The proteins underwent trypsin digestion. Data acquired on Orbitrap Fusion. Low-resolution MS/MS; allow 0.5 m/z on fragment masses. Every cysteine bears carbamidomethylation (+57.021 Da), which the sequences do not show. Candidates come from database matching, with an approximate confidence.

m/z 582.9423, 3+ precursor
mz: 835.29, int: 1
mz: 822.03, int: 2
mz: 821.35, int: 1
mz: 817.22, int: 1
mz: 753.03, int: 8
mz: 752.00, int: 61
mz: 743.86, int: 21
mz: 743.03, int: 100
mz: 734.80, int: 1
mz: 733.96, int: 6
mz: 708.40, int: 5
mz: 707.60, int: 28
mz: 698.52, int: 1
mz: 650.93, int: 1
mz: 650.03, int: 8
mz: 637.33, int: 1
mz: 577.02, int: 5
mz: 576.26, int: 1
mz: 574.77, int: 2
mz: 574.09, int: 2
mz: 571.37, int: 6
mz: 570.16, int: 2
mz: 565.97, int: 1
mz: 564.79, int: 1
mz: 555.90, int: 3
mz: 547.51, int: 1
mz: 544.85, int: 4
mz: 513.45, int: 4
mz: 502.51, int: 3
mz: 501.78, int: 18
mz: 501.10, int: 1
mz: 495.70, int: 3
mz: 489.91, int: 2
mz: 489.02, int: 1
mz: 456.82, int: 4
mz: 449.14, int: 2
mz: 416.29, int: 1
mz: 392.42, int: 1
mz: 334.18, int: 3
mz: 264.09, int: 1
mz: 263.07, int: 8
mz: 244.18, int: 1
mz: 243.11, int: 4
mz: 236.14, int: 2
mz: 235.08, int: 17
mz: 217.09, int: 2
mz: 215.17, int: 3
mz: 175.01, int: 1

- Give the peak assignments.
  [(456.82, "y(7) 2+"), (570.16, "y(9) 2+ +LI"), (650.03, "y(10) 2+ +C"), (707.60, "y(11) 2+ +D"), (743.03, "y(12) 2+ +A"), (495.70, "y(12) 3+"), (544.85, "y(13) 3+ +F"), (263.07, "b(2) +DF"), (334.18, "b(3) +A"), (733.96, "y(12)-H2O 2+"), (235.08, "a(2)"), (577.02, "p-H2O 3+")]

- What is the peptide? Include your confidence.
  DFADCLIEDHDIRK
Assignment confidence: 0.99

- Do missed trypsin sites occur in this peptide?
  It contains 1, located after R13.

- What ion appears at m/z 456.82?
  The peak at m/z 456.82 is y(7) 2+: the last 7 residues (EDHDIRK), charge 2+.